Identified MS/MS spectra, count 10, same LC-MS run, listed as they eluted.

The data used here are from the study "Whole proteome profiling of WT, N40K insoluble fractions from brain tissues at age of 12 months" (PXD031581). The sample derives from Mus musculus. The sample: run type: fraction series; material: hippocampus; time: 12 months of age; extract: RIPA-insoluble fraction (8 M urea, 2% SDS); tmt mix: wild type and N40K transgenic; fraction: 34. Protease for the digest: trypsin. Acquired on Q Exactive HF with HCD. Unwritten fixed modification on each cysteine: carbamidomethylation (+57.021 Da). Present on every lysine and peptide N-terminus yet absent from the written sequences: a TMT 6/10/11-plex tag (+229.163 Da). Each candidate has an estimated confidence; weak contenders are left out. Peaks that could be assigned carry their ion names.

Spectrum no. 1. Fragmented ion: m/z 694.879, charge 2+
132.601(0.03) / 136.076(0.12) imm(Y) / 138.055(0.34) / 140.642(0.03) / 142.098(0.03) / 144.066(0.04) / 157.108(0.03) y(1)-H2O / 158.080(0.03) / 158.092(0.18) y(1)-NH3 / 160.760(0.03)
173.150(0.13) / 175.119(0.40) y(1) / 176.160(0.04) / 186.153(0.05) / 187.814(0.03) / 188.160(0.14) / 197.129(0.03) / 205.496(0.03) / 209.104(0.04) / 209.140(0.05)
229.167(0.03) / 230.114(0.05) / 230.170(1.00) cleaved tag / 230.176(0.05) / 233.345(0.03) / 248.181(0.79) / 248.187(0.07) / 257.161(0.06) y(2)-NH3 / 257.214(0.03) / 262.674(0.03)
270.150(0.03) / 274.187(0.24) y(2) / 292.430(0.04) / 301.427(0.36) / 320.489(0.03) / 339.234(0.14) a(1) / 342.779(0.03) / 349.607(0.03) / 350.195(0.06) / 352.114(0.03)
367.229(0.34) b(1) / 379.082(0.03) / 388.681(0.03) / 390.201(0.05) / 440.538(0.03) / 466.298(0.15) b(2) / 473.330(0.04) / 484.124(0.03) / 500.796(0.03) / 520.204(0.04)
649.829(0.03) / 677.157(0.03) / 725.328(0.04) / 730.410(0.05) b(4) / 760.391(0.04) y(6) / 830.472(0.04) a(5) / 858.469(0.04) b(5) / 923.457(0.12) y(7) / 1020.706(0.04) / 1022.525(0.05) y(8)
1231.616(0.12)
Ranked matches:
  HVYTQQEVR - 99%
Explained intensity: 48%
Protein match: Polyphosphoinositide phosphatase (Fig4, Q91WF7)
Taxon: Mus musculus
Residues whose order the peaks leave open: Q6-E7

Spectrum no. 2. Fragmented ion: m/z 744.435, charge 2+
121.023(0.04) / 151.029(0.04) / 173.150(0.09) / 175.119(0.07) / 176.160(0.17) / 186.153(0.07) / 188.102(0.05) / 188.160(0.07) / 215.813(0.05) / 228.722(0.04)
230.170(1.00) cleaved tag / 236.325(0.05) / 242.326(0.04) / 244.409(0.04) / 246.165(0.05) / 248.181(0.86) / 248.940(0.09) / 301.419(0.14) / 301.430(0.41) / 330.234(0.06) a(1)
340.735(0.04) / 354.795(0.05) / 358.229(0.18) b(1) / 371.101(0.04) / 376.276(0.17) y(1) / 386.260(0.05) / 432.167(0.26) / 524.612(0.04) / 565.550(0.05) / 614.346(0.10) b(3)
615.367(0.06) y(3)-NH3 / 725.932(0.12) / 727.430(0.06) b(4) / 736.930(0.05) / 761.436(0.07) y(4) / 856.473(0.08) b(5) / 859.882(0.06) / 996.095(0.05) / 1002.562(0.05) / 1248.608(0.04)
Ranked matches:
  QQQLEQQK - 99%
Explained intensity: 35%
Protein match: Solute carrier family 22 member 6 (Slc22a6, Q8VC69)
Taxon: Mus musculus
Residues whose order the peaks leave open: none

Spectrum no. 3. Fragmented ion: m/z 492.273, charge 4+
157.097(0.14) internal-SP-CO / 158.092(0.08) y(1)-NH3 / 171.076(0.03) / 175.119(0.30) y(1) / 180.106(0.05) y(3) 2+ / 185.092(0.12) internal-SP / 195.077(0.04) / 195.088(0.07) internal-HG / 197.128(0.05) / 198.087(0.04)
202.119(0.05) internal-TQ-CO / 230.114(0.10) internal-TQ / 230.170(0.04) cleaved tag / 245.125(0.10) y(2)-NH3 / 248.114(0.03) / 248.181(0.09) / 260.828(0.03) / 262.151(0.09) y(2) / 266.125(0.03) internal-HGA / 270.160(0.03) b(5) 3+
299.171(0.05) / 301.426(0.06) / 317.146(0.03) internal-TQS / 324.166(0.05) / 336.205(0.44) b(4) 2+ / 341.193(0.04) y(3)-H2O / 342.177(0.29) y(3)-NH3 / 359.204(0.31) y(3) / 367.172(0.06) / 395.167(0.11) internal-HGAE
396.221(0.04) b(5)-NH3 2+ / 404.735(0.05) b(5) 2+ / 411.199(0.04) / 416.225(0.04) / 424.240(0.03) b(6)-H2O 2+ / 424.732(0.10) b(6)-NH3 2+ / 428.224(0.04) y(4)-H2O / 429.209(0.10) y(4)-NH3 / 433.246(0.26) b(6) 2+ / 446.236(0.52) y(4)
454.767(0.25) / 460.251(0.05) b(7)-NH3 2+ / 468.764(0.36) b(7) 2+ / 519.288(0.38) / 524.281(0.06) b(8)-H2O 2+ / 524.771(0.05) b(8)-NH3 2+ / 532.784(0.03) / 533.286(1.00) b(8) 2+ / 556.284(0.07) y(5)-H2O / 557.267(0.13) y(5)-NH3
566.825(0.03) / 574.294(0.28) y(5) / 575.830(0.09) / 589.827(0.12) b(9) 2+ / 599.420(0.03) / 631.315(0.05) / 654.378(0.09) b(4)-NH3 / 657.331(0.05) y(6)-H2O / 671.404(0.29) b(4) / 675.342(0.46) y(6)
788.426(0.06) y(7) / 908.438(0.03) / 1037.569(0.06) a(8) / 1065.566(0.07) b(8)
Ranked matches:
  ARVDHGAEIITQSPSR - 99%
Explained intensity: 82%
Protein match: Microtubule-associated protein 2 (Map2, P20357)
Taxon: Mus musculus
Residues whose order the peaks leave open: A1-D4

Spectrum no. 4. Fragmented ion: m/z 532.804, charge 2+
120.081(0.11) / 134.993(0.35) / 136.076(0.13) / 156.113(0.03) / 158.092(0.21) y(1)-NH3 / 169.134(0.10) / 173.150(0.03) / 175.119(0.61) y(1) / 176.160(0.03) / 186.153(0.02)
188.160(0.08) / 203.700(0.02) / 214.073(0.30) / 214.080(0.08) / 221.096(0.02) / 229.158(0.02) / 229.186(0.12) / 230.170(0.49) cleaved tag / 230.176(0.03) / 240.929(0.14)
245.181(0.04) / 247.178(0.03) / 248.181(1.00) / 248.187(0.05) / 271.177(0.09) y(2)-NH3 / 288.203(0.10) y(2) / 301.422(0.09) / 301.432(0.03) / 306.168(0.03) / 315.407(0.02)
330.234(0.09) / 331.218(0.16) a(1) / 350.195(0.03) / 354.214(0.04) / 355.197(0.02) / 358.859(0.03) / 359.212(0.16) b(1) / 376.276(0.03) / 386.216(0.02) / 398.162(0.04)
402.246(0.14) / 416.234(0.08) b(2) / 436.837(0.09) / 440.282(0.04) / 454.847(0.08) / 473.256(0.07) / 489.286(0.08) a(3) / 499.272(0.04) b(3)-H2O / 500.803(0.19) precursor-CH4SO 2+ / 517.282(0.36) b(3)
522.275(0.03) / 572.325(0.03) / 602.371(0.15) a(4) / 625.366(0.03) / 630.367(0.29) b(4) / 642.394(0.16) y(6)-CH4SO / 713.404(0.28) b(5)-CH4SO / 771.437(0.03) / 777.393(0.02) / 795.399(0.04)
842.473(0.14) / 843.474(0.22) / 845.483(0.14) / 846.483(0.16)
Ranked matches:
  EGTLM(+15.99)IR - 99%
Explained intensity: 43%
Protein match: Traf2 and NCK-interacting protein kinase (Tnik, P83510)
Taxon: Mus musculus
Residues whose order the peaks leave open: none

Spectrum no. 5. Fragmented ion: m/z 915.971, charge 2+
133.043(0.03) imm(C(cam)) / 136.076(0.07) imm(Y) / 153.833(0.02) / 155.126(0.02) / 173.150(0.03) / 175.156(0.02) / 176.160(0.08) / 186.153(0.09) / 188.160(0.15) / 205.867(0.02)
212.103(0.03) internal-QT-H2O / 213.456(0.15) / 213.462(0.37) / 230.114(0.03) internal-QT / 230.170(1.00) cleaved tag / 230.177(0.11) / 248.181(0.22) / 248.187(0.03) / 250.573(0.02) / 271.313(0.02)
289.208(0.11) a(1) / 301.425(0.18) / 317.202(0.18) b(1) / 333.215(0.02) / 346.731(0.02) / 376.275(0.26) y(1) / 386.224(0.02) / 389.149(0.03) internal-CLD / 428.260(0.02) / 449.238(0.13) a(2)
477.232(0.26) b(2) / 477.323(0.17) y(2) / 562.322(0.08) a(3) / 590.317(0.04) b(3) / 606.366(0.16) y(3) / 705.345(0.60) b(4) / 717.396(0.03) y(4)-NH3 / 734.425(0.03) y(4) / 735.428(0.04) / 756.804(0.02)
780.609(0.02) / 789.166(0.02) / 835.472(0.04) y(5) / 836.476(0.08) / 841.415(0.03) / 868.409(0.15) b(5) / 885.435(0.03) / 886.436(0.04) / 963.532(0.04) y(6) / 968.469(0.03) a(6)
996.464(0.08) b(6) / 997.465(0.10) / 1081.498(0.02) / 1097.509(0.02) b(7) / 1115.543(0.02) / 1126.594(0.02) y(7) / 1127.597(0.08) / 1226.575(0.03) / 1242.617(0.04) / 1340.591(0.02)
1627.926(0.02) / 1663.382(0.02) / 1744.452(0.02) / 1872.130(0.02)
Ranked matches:
  SCLDYQTQETK - 99%
Explained intensity: 61%
Protein match: A-kinase anchor protein 10, mitochondrial (Akap10, O88845)
Taxon: Mus musculus
Residues whose order the peaks leave open: none

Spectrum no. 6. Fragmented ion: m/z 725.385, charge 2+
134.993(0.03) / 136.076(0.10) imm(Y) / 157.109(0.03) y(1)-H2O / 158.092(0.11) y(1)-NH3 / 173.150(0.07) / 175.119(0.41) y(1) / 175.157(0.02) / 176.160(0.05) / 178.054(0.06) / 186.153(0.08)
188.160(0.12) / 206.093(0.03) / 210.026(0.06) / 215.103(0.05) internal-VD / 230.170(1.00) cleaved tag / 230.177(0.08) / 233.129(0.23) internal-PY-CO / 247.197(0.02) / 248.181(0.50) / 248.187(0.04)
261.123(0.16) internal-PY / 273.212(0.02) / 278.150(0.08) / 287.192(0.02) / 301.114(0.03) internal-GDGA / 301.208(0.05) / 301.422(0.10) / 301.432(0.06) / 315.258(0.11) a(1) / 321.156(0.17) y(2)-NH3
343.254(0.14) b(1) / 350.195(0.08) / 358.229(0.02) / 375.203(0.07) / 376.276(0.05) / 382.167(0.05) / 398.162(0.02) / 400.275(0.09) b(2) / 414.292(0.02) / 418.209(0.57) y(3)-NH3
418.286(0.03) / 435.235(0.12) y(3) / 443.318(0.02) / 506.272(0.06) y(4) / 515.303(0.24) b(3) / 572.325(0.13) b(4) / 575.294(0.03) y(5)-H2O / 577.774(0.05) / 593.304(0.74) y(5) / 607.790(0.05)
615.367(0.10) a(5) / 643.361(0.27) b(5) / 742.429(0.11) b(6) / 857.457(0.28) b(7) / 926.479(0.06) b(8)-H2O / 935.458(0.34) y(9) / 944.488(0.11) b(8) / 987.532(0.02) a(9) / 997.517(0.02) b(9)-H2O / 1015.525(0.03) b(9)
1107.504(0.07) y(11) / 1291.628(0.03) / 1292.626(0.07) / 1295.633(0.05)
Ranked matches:
  LGDGAVDSAPYR - 99%
Explained intensity: 74%
Protein match: Mitochondrial uncoupling protein 4 (Slc25a27, Q9D6D0)
Taxon: Mus musculus
Residues whose order the peaks leave open: P10-Y11

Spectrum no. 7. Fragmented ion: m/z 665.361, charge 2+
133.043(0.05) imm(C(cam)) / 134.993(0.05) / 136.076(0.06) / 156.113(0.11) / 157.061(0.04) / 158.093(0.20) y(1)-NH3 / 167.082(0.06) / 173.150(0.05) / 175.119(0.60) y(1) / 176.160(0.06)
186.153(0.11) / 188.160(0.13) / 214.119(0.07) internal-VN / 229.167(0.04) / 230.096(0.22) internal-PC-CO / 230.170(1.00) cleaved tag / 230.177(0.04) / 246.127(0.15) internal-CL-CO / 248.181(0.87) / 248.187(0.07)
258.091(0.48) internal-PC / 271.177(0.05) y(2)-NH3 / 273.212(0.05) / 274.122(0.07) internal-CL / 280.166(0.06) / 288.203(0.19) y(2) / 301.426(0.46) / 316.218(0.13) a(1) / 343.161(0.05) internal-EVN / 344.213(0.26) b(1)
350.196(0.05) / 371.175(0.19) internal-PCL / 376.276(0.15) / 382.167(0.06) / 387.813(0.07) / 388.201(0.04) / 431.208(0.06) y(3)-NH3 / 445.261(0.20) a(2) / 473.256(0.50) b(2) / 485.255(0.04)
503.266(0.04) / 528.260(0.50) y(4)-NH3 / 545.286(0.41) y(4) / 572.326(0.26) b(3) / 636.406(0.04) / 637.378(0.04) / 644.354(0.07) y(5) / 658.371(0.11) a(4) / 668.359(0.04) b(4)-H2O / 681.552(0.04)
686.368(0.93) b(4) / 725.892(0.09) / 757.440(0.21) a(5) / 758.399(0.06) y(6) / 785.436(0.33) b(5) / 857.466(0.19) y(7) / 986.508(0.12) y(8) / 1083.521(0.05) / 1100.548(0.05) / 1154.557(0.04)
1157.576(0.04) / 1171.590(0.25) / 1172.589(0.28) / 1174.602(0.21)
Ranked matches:
  NEVNVPCLR - 99%
Explained intensity: 67%
Protein match: Protein furry homolog (Fry, E9Q8I9)
Taxon: Mus musculus
Residues whose order the peaks leave open: P6-C7

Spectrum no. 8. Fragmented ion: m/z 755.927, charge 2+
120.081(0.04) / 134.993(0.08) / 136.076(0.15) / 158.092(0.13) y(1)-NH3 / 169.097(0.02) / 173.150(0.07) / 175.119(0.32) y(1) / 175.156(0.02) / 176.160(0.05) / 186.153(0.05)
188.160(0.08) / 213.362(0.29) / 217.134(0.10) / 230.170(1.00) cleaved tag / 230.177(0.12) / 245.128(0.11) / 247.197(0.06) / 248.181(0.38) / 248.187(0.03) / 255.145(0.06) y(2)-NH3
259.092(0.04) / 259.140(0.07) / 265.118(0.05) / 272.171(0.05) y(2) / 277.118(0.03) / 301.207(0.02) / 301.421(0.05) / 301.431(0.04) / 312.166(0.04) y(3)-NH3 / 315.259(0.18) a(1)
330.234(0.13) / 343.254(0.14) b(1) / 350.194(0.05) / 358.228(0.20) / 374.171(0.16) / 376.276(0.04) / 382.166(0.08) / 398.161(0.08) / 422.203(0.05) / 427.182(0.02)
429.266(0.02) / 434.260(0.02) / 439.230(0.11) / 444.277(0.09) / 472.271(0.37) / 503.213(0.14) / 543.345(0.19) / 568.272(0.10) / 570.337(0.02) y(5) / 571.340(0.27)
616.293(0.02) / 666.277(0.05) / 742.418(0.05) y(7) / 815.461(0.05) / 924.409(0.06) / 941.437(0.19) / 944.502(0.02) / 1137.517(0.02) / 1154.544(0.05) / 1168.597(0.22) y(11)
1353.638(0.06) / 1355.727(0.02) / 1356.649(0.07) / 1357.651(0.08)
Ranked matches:
  IPAEETAQLGPR - 90%
Explained intensity: 32%
Protein match: Spatacsin (Spg11, Q3UHA3)
Taxon: Mus musculus
Residues whose order the peaks leave open: P2-E5, T6-A7, Q8-G10
Probably mixed in: QNVPFEEYTR (2+), giving y(3) 439.230, b(2) 472.271, y(4) 568.272, b(3) 571.340, b(5) 815.461, y(7) 941.437, b(6) 944.502, y(9) 1154.544

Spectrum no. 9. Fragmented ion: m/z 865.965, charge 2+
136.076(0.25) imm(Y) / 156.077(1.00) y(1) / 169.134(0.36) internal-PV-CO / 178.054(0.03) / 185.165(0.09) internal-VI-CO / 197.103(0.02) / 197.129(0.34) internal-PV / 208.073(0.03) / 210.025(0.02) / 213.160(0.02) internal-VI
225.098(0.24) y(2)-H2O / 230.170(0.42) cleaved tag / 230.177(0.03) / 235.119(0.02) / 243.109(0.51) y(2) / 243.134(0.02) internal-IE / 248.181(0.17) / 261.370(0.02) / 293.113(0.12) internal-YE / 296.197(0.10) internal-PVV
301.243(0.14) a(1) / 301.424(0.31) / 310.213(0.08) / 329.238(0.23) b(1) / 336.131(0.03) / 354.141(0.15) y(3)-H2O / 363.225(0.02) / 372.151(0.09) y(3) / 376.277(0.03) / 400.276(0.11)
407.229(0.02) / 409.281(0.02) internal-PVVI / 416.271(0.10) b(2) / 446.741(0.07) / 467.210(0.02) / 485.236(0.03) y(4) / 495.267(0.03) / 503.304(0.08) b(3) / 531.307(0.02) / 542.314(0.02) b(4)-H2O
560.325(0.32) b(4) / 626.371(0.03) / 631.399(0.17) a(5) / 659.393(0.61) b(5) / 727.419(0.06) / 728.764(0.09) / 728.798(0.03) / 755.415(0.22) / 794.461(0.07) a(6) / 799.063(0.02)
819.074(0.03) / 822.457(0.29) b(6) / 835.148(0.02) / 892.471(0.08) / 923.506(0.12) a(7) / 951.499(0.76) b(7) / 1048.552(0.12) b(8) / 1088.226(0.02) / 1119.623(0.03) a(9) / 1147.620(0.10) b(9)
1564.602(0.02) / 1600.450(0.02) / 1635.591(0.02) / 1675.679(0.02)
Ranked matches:
  VSSGVYEPVVIESH - 99%
Explained intensity: 80%
Protein match: Early estrogen-induced gene 1 protein (Eeig1, Q78T81)
Taxon: Mus musculus
Residues whose order the peaks leave open: none

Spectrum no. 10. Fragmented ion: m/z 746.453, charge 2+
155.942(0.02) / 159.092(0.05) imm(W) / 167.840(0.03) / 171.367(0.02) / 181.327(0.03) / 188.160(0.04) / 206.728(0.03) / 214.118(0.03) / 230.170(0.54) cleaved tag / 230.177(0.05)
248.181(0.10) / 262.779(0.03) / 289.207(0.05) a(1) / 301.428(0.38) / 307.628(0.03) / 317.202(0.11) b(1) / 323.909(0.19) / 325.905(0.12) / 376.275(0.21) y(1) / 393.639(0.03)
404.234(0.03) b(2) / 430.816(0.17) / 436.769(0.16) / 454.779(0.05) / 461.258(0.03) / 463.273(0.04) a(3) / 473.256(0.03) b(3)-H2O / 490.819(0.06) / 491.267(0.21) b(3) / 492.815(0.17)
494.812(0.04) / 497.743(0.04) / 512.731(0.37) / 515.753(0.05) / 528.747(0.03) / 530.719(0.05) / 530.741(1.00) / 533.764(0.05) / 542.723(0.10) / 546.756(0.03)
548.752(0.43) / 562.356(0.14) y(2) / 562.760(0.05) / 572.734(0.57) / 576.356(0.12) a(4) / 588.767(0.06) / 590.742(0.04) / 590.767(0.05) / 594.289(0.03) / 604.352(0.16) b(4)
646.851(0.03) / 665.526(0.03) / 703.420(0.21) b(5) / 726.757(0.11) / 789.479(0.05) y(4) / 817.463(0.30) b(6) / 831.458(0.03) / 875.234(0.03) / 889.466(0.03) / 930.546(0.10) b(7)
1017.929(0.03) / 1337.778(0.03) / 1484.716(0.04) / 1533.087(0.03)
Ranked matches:
  SSSLVNLWK - 99%
Explained intensity: 32%
Protein match: Metabotropic glutamate receptor 5 (Grm5, Q3UVX5)
Taxon: Mus musculus
Residues whose order the peaks leave open: none